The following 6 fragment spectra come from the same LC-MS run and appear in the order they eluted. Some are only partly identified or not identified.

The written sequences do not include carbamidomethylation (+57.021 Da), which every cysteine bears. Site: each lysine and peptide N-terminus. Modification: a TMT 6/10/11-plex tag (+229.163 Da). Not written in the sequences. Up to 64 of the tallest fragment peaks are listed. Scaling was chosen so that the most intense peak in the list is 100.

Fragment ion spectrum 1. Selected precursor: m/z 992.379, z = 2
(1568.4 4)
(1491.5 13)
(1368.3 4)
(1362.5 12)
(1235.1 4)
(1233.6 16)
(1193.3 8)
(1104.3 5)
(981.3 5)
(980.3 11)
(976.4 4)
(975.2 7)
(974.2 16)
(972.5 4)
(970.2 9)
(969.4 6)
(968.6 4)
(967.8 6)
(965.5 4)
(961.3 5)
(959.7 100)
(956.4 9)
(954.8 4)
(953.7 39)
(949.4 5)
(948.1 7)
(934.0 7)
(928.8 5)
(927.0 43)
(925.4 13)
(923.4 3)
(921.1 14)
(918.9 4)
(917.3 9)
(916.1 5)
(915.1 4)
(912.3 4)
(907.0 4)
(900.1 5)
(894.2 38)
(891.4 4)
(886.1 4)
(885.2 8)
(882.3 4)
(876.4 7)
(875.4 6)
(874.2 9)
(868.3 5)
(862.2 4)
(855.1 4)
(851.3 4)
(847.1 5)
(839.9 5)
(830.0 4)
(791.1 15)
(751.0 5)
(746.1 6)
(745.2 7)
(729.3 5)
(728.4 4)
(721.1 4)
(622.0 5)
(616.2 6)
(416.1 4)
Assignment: SVAEEEDDEEEDEDD
Probability correct: 90%
Alternative assignments: n/a
Calculated mass: 1982.7439 Da
Peak labels:
(1568.4 4) [y13]
(1491.5 13) [b11]
(1368.3 4) [y11]
(1362.5 12) [b10]
(1235.1 4) [?]
(1233.6 16) [b9]
(1193.3 8) [?]
(1104.3 5) [b8]
(981.3 5) [?]
(980.3 11) [?]
(976.4 4) [?]
(975.2 7) [?]
(974.2 16) [?]
(972.5 4) [?]
(970.2 9) [?]
(969.4 6) [?]
(968.6 4) [?]
(967.8 6) [?]
(965.5 4) [?]
(961.3 5) [?]
(959.7 100) [?]
(956.4 9) [?]
(954.8 4) [?]
(953.7 39) [?]
(949.4 5) [?]
(948.1 7) [?]
(934.0 7) [?]
(928.8 5) [?]
(927.0 43) [?]
(925.4 13) [?]
(923.4 3) [?]
(921.1 14) [?]
(918.9 4) [?]
(917.3 9) [?]
(916.1 5) [?]
(915.1 4) [?]
(912.3 4) [?]
(907.0 4) [?]
(900.1 5) [?]
(894.2 38) [?]
(891.4 4) [?]
(886.1 4) [?]
(885.2 8) [?]
(882.3 4) [?]
(876.4 7) [?]
(875.4 6) [b6 M+1]
(874.2 9) [b6]
(868.3 5) [?]
(862.2 4) [y7-H2O]
(855.1 4) [?]
(851.3 4) [?]
(847.1 5) [?]
(839.9 5) [?]
(830.0 4) [?]
(791.1 15) [?]
(751.0 5) [y6]
(746.1 6) [?]
(745.2 7) [b5]
(729.3 5) [?]
(728.4 4) [?]
(721.1 4) [?]
(622.0 5) [y5]
(616.2 6) [b4]
(416.1 4) [b2]

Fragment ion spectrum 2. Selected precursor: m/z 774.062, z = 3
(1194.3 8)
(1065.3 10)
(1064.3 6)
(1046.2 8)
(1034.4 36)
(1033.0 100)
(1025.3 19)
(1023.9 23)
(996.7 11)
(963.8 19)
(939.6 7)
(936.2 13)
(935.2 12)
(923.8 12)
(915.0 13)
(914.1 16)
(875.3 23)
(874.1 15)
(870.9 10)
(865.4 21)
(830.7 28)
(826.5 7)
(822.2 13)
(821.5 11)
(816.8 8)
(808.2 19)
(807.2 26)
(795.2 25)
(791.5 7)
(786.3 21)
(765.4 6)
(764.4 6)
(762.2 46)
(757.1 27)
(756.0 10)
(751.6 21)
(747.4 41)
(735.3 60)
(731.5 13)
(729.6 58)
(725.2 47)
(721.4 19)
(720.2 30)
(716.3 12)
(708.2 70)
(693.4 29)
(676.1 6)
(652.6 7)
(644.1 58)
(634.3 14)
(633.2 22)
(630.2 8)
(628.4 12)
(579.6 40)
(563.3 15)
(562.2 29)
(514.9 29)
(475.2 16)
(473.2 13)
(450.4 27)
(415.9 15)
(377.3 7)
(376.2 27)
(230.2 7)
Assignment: NEKS[Phospho]EEEQSSASVK selected as M+1
Probability correct: 90%
Alternative assignments: n/a
Calculated mass: 2318.1611 Da
Peak labels:
(1194.3 8) [?]
(1065.3 10) [?]
(1064.3 6) [y8]
(1046.2 8) [?]
(1034.4 36) [?]
(1033.0 100) [?]
(1025.3 19) [?]
(1023.9 23) [?]
(996.7 11) [?]
(963.8 19) [?]
(939.6 7) [y13-H3PO4^2]
(936.2 13) [?]
(935.2 12) [y7]
(923.8 12) [y12^2 or b13-H3PO4^2]
(915.0 13) [?]
(914.1 16) [?]
(875.3 23) [?]
(874.1 15) [b12-H3PO4^2]
(870.9 10) [?]
(865.4 21) [?]
(830.7 28) [?]
(826.5 7) [?]
(822.2 13) [?]
(821.5 11) [?]
(816.8 8) [?]
(808.2 19) [?]
(807.2 26) [y6]
(795.2 25) [?]
(791.5 7) [?]
(786.3 21) [?]
(765.4 6) [?]
(764.4 6) [?]
(762.2 46) [?]
(757.1 27) [b8^2]
(756.0 10) [?]
(751.6 21) [b9-H3PO4^2]
(747.4 41) [?]
(735.3 60) [?]
(731.5 13) [?]
(729.6 58) [?]
(725.2 47) [?]
(721.4 19) [?]
(720.2 30) [y5]
(716.3 12) [?]
(708.2 70) [b8-H3PO4^2]
(693.4 29) [?]
(676.1 6) [?]
(652.6 7) [y10-H2O^2]
(644.1 58) [b7-H3PO4^2]
(634.3 14) [?]
(633.2 22) [y4]
(630.2 8) [?]
(628.4 12) [b6^2]
(579.6 40) [b6-H3PO4^2]
(563.3 15) [?]
(562.2 29) [y3]
(514.9 29) [b5-H3PO4^2]
(475.2 16) [y2]
(473.2 13) [b2]
(450.4 27) [b4-H3PO4^2]
(415.9 15) [b3^2]
(377.3 7) [y1 M+1]
(376.2 27) [y1]
(230.2 7) [?]

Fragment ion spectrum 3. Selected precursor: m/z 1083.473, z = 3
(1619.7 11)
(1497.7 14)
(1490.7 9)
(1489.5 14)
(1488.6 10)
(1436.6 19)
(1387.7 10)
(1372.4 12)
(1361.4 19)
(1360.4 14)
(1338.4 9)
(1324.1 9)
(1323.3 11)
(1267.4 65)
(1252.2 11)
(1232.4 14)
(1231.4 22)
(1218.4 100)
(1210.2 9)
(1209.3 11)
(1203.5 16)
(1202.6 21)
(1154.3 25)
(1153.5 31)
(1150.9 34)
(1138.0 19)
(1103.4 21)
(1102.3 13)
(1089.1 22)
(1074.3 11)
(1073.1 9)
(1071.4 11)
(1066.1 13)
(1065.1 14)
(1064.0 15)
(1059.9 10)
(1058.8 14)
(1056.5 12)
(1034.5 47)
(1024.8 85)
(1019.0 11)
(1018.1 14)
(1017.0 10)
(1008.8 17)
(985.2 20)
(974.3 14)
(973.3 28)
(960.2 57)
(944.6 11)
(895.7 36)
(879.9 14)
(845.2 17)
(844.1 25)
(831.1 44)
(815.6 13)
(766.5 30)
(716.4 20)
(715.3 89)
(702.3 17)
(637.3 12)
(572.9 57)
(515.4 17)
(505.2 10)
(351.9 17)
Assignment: KDEES[Phospho]DEEEEEEEEEEPLGATTR selected as M+1
Probability correct: 99%
Alternative assignments: n/a
Calculated mass: 3246.3866 Da
Peak labels:
(1619.7 11) [?]
(1497.7 14) [?]
(1490.7 9) [y13 M+1]
(1489.5 14) [y13]
(1488.6 10) [?]
(1436.6 19) [?]
(1387.7 10) [?]
(1372.4 12) [b18^2]
(1361.4 19) [?]
(1360.4 14) [y12]
(1338.4 9) [?]
(1324.1 9) [?]
(1323.3 11) [?]
(1267.4 65) [b16^2]
(1252.2 11) [?]
(1232.4 14) [y11 M+1]
(1231.4 22) [y11]
(1218.4 100) [b16-H3PO4^2]
(1210.2 9) [?]
(1209.3 11) [y20^2]
(1203.5 16) [?]
(1202.6 21) [b15^2]
(1154.3 25) [?]
(1153.5 31) [b15-H3PO4^2]
(1150.9 34) [?]
(1138.0 19) [b14^2]
(1103.4 21) [?]
(1102.3 13) [y10]
(1089.1 22) [b14-H3PO4^2]
(1074.3 11) [?]
(1073.1 9) [b13^2]
(1071.4 11) [?]
(1066.1 13) [?]
(1065.1 14) [?]
(1064.0 15) [?]
(1059.9 10) [?]
(1058.8 14) [?]
(1056.5 12) [?]
(1034.5 47) [?]
(1024.8 85) [b13-H3PO4^2]
(1019.0 11) [?]
(1018.1 14) [?]
(1017.0 10) [?]
(1008.8 17) [b12^2]
(985.2 20) [?]
(974.3 14) [y9 M+1]
(973.3 28) [y9]
(960.2 57) [b4 or b12-H3PO4^2]
(944.6 11) [b11^2]
(895.7 36) [b11-H3PO4^2]
(879.9 14) [b10^2]
(845.2 17) [y8 M+1]
(844.1 25) [y8]
(831.1 44) [b3 or b10-H3PO4^2]
(815.6 13) [?]
(766.5 30) [?]
(716.4 20) [y7 M+1]
(715.3 89) [y7]
(702.3 17) [b2]
(637.3 12) [b7-H3PO4^2]
(572.9 57) [b6-H3PO4^2]
(515.4 17) [b5-H3PO4^2]
(505.2 10) [y5]
(351.9 17) [?]

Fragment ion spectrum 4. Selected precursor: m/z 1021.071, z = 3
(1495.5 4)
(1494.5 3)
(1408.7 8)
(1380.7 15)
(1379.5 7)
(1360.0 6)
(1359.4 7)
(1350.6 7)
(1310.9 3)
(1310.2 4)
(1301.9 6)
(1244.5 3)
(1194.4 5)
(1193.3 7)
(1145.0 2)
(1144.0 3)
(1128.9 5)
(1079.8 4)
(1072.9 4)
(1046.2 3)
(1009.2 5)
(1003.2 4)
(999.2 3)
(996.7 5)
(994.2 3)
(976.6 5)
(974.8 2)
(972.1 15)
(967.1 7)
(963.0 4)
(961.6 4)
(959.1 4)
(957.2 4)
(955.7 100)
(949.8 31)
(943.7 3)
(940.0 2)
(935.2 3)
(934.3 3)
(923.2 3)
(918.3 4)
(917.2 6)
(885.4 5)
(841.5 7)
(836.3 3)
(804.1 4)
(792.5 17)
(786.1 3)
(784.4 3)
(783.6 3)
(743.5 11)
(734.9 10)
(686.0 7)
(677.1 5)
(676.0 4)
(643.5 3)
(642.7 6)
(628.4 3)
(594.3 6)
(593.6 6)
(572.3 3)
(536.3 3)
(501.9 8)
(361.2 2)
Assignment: TGASQGRDS[Phospho]DS[Phospho]DDGEFEIQAEDDAR selected as M+1
Probability correct: 75%
Alternative assignments: TGAS[Phospho]QGRDSDS[Phospho]DDGEFEIQAEDDAR selected as M+1 - 10%; T[Phospho]GASQGRDSDS[Phospho]DDGEFEIQAEDDAR selected as M+1 - 10%
Peak labels under the best match:
(1495.5 4) [?]
(1494.5 3) [y13]
(1408.7 8) [?]
(1380.7 15) [?]
(1379.5 7) [y12]
(1360.0 6) [?]
(1359.4 7) [?]
(1350.6 7) [?]
(1310.9 3) [?]
(1310.2 4) [?]
(1301.9 6) [?]
(1244.5 3) [?]
(1194.4 5) [?]
(1193.3 7) [?]
(1145.0 2) [?]
(1144.0 3) [b19-H3PO4^2]
(1128.9 5) [b18^2]
(1079.8 4) [b18-H3PO4^2]
(1072.9 4) [?]
(1046.2 3) [y9]
(1009.2 5) [?]
(1003.2 4) [?]
(999.2 3) [?]
(996.7 5) [?]
(994.2 3) [?]
(976.6 5) [?]
(974.8 2) [?]
(972.1 15) [?]
(967.1 7) [?]
(963.0 4) [?]
(961.6 4) [?]
(959.1 4) [?]
(957.2 4) [?]
(955.7 100) [?]
(949.8 31) [?]
(943.7 3) [?]
(940.0 2) [?]
(935.2 3) [?]
(934.3 3) [b15^2]
(923.2 3) [?]
(918.3 4) [y8 M+1]
(917.2 6) [y8]
(885.4 5) [b15-H3PO4^2]
(841.5 7) [?]
(836.3 3) [?]
(804.1 4) [y7]
(792.5 17) [b13-H3PO4^2]
(786.1 3) [y7-H2O]
(784.4 3) [?]
(783.6 3) [b12^2]
(743.5 11) [?]
(734.9 10) [b12-H3PO4^2]
(686.0 7) [?]
(677.1 5) [b11-H3PO4^2]
(676.0 4) [y6]
(643.5 3) [?]
(642.7 6) [?]
(628.4 3) [?]
(594.3 6) [?]
(593.6 6) [b10-H3PO4^2]
(572.3 3) [?]
(536.3 3) [b9-H3PO4^2]
(501.9 8) [b8^2]
(361.2 2) [y3]

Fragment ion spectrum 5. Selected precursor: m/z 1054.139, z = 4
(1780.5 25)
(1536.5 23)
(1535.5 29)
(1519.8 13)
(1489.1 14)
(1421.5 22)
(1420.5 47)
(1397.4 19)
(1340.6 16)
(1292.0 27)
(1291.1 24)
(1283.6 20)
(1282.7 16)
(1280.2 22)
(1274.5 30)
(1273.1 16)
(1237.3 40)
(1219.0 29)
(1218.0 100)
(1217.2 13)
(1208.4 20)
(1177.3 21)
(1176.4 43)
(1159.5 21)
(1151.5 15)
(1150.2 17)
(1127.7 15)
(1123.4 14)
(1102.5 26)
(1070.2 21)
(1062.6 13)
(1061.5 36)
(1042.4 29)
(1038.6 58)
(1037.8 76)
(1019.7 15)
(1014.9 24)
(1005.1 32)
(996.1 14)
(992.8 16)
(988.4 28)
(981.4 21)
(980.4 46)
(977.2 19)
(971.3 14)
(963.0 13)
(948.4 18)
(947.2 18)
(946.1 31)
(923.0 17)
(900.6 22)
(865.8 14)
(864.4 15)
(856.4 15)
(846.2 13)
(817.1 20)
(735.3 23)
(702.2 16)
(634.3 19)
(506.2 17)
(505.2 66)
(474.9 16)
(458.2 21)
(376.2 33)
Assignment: LDEDDEDDDEDDEDDEDDDDDDFDEEETEEK selected as M+1
Probability correct: 99%
Alternative assignments: n/a
Calculated mass: 4211.5155 Da
Peak labels:
(1780.5 25) [?]
(1536.5 23) [b11 M+1]
(1535.5 29) [b11]
(1519.8 13) [?]
(1489.1 14) [?]
(1421.5 22) [b10 M+1]
(1420.5 47) [b10]
(1397.4 19) [y21^2]
(1340.6 16) [?]
(1292.0 27) [?]
(1291.1 24) [?]
(1283.6 20) [?]
(1282.7 16) [?]
(1280.2 22) [?]
(1274.5 30) [?]
(1273.1 16) [?]
(1237.3 40) [y8]
(1219.0 29) [?]
(1218.0 100) [?]
(1217.2 13) [y18^2]
(1208.4 20) [y18-H2O^2]
(1177.3 21) [b8 M+1]
(1176.4 43) [b8]
(1159.5 21) [?]
(1151.5 15) [?]
(1150.2 17) [?]
(1127.7 15) [b17^2]
(1123.4 14) [?]
(1102.5 26) [y16^2]
(1070.2 21) [b16^2]
(1062.6 13) [?]
(1061.5 36) [?]
(1042.4 29) [?]
(1038.6 58) [?]
(1037.8 76) [y15^2]
(1019.7 15) [?]
(1014.9 24) [?]
(1005.1 32) [b15^2]
(996.1 14) [?]
(992.8 16) [?]
(988.4 28) [?]
(981.4 21) [?]
(980.4 46) [y14^2]
(977.2 19) [?]
(971.3 14) [?]
(963.0 13) [?]
(948.4 18) [?]
(947.2 18) [b6 M+1]
(946.1 31) [b6]
(923.0 17) [y13^2]
(900.6 22) [?]
(865.8 14) [?]
(864.4 15) [y5]
(856.4 15) [?]
(846.2 13) [?]
(817.1 20) [b5]
(735.3 23) [y4]
(702.2 16) [b4]
(634.3 19) [y3]
(506.2 17) [y2 M+1]
(505.2 66) [y2]
(474.9 16) [?]
(458.2 21) [b2]
(376.2 33) [y1]

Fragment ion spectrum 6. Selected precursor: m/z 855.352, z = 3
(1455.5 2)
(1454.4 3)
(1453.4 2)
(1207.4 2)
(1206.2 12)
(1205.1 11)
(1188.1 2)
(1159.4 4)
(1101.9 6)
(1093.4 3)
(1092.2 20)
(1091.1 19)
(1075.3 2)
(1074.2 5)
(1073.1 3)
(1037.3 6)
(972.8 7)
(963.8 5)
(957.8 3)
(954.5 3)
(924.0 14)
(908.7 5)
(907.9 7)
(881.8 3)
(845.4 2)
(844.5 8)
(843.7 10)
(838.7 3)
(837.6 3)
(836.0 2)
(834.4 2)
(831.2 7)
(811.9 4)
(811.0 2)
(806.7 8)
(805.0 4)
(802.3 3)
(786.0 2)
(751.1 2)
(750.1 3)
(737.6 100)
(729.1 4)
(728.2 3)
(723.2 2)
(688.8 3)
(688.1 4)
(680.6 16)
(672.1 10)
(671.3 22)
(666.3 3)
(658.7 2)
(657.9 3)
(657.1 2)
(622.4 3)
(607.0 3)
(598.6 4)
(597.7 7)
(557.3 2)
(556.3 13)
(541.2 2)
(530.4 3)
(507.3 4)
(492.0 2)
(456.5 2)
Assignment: RVS[Phospho]VCAETFNPDEEEEDND
Probability correct: 80%
Alternative assignments: RVSVCAET[Phospho]FNPDEEEEDND - 15%
Peak labels under the best match:
(1455.5 2) [?]
(1454.4 3) [?]
(1453.4 2) [?]
(1207.4 2) [?]
(1206.2 12) [?]
(1205.1 11) [y10]
(1188.1 2) [?]
(1159.4 4) [?]
(1101.9 6) [?]
(1093.4 3) [?]
(1092.2 20) [?]
(1091.1 19) [y9]
(1075.3 2) [?]
(1074.2 5) [?]
(1073.1 3) [?]
(1037.3 6) [?]
(972.8 7) [?]
(963.8 5) [?]
(957.8 3) [?]
(954.5 3) [?]
(924.0 14) [?]
(908.7 5) [?]
(907.9 7) [b13^2]
(881.8 3) [?]
(845.4 2) [?]
(844.5 8) [?]
(843.7 10) [b12^2]
(838.7 3) [?]
(837.6 3) [?]
(836.0 2) [?]
(834.4 2) [?]
(831.2 7) [?]
(811.9 4) [?]
(811.0 2) [?]
(806.7 8) [?]
(805.0 4) [?]
(802.3 3) [?]
(786.0 2) [?]
(751.1 2) [?]
(750.1 3) [?]
(737.6 100) [b10^2]
(729.1 4) [?]
(728.2 3) [?]
(723.2 2) [?]
(688.8 3) [?]
(688.1 4) [?]
(680.6 16) [b9^2]
(672.1 10) [?]
(671.3 22) [b9-H2O^2]
(666.3 3) [?]
(658.7 2) [?]
(657.9 3) [?]
(657.1 2) [?]
(622.4 3) [?]
(607.0 3) [b8^2]
(598.6 4) [?]
(597.7 7) [?]
(557.3 2) [?]
(556.3 13) [b7^2]
(541.2 2) [?]
(530.4 3) [?]
(507.3 4) [b7-H3PO4^2]
(492.0 2) [?]
(456.5 2) [?]

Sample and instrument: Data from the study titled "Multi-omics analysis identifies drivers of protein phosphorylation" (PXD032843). The sample analysed here came from Mus musculus. Experimental condition: strain: Collaborative Cross strains (mixed in multiplex); material: liver; treatment: fasted 6 hours; extract: Fe-NTA phosphopeptide enrichment; multiplexed samples: male and female mice of 58 Collaborative Cross strains plus pooled reference. The digest was prepared with trypsin. Peptides were fragmented with CID. Low-resolution MS/MS; allow 0.5 m/z on fragment masses.